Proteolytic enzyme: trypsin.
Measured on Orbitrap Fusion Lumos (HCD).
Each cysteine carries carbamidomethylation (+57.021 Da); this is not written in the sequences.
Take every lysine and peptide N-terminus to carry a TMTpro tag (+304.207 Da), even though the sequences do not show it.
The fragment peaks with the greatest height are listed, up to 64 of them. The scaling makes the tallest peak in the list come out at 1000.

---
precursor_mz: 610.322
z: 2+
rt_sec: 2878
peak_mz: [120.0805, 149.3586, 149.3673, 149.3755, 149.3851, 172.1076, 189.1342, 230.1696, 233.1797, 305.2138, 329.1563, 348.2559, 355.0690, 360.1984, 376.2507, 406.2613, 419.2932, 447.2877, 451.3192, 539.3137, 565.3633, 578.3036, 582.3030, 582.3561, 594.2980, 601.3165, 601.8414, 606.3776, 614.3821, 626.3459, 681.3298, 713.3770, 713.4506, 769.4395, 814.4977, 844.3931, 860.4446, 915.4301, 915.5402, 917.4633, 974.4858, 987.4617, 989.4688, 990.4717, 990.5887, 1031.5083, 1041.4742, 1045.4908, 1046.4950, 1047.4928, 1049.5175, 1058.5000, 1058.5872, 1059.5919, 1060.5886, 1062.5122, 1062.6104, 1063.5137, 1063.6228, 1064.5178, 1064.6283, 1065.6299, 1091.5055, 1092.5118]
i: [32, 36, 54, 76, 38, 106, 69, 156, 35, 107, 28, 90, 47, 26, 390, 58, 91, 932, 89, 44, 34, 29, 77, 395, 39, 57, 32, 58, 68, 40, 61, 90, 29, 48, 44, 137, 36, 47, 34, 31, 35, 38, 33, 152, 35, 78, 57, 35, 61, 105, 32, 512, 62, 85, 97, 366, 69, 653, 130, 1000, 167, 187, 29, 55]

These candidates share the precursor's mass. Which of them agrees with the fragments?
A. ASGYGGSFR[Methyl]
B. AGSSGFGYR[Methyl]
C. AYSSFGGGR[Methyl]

C; AYSSFGGGR[Methyl]. Per candidate, the matched b and y ions number 4 for A, 4 for B and 13 for C.

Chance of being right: 0.90
Fragment matches:
mz,ion
189.1342,y1 +R[Methyl]
360.1984,y4 +GGG
594.2980,y6 +SF
681.3298,y7 +S
844.3931,y8 +Y
376.2507,b1 +A
539.3137,b2 +Y
626.3459,b3 +S
713.3770,b4 +S
860.4446,b5 +F
917.4633,b6 +G
974.4858,b7 +G
1031.5083,b8 +G
172.1076,y1-NH3
348.2559,a1
601.3165,parent-H2O^2
120.0805,Imm-F
305.2138,intact tag